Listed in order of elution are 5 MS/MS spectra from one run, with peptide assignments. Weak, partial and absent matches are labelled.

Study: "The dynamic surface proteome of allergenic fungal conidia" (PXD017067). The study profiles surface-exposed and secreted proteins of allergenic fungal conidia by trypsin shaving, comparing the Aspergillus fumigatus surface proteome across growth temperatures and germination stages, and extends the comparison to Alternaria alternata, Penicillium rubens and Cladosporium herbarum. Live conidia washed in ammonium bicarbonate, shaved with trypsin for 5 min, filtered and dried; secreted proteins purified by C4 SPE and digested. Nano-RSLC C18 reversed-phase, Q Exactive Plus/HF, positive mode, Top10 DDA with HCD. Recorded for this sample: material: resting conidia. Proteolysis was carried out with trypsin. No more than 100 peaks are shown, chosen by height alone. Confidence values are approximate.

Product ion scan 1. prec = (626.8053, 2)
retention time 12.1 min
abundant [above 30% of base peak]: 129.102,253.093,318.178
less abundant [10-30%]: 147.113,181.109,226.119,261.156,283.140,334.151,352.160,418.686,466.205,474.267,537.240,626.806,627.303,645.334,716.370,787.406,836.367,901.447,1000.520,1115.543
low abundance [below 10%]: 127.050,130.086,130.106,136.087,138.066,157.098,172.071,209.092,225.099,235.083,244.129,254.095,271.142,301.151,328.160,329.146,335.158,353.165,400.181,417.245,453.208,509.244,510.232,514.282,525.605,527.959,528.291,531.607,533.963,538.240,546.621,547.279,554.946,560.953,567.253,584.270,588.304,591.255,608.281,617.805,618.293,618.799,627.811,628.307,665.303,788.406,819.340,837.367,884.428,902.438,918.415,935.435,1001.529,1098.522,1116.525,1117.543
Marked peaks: y1 (147.113), y4 (466.205), y5 (537.240), y6 (608.281), y7 (665.303), b5 (588.304), b6 (645.334), b7 (716.370), b8 (787.406), y1-H2O (129.102), y1-NH3 (130.086), y2-H2O (244.129), y6-NH3 (591.255), parent-H2O^2 (617.805), parent-NH3^2 (618.293), parent^2 (626.806), int PGA (226.119), y1-H2O M+1 (130.106), y5 M+1 (538.240), parent-NH3^2 M+1 (618.799), parent^2 M+1 (627.303), parent^2 M+2 (627.811), parent^2 M+3 (628.307), b8 M+1 (788.406)
First choice: FSQKPGAAGM(+15.99)DK
Confidence in the match: 0.90
Other candidates: none close

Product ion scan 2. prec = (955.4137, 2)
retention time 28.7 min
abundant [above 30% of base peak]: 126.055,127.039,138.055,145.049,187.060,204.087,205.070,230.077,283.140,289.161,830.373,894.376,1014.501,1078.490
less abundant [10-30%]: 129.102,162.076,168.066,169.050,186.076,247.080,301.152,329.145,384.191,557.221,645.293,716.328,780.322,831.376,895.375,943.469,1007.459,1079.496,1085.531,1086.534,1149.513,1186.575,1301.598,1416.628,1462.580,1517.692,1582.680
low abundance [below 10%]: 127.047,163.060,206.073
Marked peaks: y3 (289.161), y8 (780.322), y9 (894.376), y10 (1007.459), y11 (1078.490), y12 (1149.513), b3 (230.077), b4 (329.145), y7-CH4SO (645.293), y8-CH4SO (716.328), y9-CH4SO (830.373), y11-CH4SO (1014.501), y12-CH4SO (1085.531), y13-CH4SO (1186.575), y14-CH4SO (1301.598), y15-CH4SO (1416.628), a4 (301.152), y9-CH4SO M+1 (831.376), y9 M+1 (895.375), y11 M+1 (1079.496), y12-CH4SO M+1 (1086.534)
First choice: GDGVTDDTAAINAAM(+15.99)SDGGR
Confidence in the match: 0.90
Other candidates: none close

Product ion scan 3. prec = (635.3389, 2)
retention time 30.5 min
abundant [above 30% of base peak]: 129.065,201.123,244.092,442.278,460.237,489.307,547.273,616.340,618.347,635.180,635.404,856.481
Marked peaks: y4 (460.237), y5 (547.273), y8 (856.481), b2 (129.065), b3 (244.092), int IS (201.123)
First choice: GADLGPVISPESK
Confidence in the match: 0.90
Other candidates: none close

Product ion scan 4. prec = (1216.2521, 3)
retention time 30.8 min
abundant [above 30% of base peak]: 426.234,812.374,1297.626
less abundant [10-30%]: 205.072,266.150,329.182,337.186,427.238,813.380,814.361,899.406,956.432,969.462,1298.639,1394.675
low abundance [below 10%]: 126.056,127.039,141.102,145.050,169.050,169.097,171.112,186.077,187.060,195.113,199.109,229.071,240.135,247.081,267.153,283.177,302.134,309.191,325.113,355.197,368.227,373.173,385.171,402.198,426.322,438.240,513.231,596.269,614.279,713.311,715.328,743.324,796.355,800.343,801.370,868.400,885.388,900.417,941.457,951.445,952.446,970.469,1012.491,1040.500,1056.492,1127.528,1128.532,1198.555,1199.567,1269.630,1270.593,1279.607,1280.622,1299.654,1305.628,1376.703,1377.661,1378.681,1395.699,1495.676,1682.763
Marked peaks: y4 (329.182), y5 (426.234), b2 (171.112), b10 (1012.491), b11 (1127.528), b12 (1198.555), b13 (1297.626), b14 (1394.675), b13-H2O (1279.607), b14-NH3 (1377.661), a13 (1269.630), int AAP (240.135), int PPA (266.150), int PGK (283.177), int TEA (302.134), int PPAA (337.186), int VPTG (355.197), int PAAK (368.227), int KED (373.173), int PTGE (385.171), int PTGEQ (513.231), int PTGEQT (614.279), int PPA M+1 (267.153), y5 M+1 (427.238), b11 M+1 (1128.532), b12 M+1 (1199.567), b13 M+1 (1298.639)
First choice: VAIDSPGKEDDAVPTGEQTEAAAPAAKEQENTPPAAA
Confidence in the match: 0.60
Other candidates: another sequence or form (confidence 0.40)

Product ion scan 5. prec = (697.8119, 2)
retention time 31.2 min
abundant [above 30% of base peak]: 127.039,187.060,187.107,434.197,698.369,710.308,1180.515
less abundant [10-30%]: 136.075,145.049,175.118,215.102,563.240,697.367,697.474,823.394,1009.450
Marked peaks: y1 (175.118), y4 (434.197), y5 (563.240), y6 (710.308), y7 (823.394), y9 (1009.450), y11 (1180.515), b2 (215.102), a2 (187.107)
First choice: DVGNGELFEGSDR
Confidence in the match: 0.99
Other candidates: none close